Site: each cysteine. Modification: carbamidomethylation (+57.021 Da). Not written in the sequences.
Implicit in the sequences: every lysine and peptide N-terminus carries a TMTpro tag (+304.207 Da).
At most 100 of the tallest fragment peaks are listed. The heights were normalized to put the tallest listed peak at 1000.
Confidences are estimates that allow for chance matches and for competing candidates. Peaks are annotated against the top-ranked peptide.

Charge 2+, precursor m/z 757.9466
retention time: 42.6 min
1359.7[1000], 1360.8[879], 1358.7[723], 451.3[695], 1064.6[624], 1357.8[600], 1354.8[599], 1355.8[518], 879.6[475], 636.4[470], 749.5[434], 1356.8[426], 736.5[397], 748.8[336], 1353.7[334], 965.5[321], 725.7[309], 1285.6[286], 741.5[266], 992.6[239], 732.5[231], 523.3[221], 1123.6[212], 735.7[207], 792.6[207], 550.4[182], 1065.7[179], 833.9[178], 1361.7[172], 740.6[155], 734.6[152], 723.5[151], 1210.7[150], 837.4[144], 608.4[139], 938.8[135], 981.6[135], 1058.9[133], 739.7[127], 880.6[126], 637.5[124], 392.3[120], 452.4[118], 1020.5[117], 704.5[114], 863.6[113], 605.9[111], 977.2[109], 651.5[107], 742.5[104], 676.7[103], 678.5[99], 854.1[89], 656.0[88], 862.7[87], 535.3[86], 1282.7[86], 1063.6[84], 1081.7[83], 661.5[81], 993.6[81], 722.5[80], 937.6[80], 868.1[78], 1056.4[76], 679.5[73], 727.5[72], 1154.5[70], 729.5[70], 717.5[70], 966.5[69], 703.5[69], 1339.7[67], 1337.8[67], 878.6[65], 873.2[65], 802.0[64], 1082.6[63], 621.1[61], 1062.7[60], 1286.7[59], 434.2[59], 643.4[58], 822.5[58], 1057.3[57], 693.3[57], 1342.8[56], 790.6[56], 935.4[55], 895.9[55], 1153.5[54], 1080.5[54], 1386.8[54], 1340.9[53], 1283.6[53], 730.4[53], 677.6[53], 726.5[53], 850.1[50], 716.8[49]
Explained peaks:
* 392.3 = b1
* 451.3 = y1
* 452.4 = y1 13C
* 523.3 = b2
* 550.4 = y2
* 608.4 = a3
* 636.4 = b3
* 637.5 = b3 13C
* 661.5 = y3-NH3
* 678.5 = y3
* 723.5 = b4
* 748.8 = parent-H2O 2+
* 792.6 = y4
* 837.4 = b5
* 879.6 = y5
* 880.6 = y5 13C
* 937.6 = a6
* 965.5 = b6
* 966.5 = b6 13C
* 992.6 = y6
* 993.6 = y6 13C
* 1064.6 = b7
* 1065.7 = b7 13C
* 1123.6 = y7
Peptide: SMISNQVK - 99%
Mods: only the fixed ones; Monoisotopic mass: 1513.8783 Da; Precursor mass error: +0.2 ppm; From protein: Complexin-4 (CPLX4, Q7Z7G2); Organism: Homo sapiens

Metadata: Sample source (organism): Homo sapiens. Recorded for this sample: material: retina (macular punch inferior to fovea); mixed in multiplex: post-mortem interval 12 h and 18 h, 7 donors; fraction: high pH fraction 25% acetonitrile. Proteolytic enzyme: trypsin. Spectra were acquired by CID fragmentation; the instrument was Orbitrap Eclipse. Fragment m/z values are accurate only to about 0.5.